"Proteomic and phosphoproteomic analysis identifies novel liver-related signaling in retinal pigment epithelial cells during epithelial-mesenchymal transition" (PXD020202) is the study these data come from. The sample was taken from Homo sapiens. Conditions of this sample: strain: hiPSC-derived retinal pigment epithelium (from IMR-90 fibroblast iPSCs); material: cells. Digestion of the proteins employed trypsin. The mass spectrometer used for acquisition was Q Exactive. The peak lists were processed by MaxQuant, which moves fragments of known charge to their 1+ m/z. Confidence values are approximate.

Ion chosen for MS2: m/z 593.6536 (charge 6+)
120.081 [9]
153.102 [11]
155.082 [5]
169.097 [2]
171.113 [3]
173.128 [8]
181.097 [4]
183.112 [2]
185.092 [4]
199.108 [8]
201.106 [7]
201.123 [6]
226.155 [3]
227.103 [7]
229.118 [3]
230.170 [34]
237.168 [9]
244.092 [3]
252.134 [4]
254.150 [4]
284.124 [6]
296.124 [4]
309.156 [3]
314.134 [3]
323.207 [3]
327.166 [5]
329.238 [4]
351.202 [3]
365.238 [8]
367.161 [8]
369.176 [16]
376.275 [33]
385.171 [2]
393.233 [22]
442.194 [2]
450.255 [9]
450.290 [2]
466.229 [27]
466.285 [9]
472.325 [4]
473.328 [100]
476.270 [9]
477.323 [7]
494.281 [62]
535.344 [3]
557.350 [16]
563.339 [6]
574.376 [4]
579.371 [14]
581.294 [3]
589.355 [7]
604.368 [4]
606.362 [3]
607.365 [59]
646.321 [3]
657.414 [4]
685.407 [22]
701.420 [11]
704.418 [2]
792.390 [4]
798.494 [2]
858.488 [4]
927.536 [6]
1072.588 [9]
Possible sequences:
* (+229.16)-YTLPPGVDPTQVSSSLSPEGTLTVEAPMPK(+229.16) 90%
PTMs: a TMT 6/10/11-plex tag on the N-terminus and a TMT 6/10/11-plex tag on K30; Calculated monoisotopic mass: 3555.8788 Da; Explained intensity: 79%; Bonds covered: 10 of 29; Protein: Heat shock protein beta-1 (HSPB1, P04792); Protein's organism: Homo sapiens
Fragment assignments: 155.082 PG internal; 169.097 AP internal; 171.113 PT-CO internal; 173.128 SL-CO internal; 181.097 PT-H2O internal; 183.112 SL-H2O internal; 185.092 SP internal; 199.108 PT internal; 201.123 SL internal; 227.103 PE internal; 229.118 VE internal; 230.170 intact tag; 237.168 y2++; 252.134 PPG internal; 254.150 PGV internal; 284.124 PEG internal; 296.124 DPT-H2O internal; 309.156 PTQ-H2O internal; 314.134 DPT internal; 327.166 PTQ internal; 351.202 PPGV internal; 365.238 a1; 369.176 PGVD internal; 376.275 y1; 385.171 PEGT internal; 393.233 b1; 442.194 DPTQ internal; 466.229 PPGVD internal; 466.285 a2; 473.328 y2; 476.270 b2-H2O; 494.281 b2; 579.371 a3; 589.355 b3-H2O; 604.368 y3; 607.365 b3; 701.420 y4; 704.418 b4; 858.488 b6; 1072.588 b8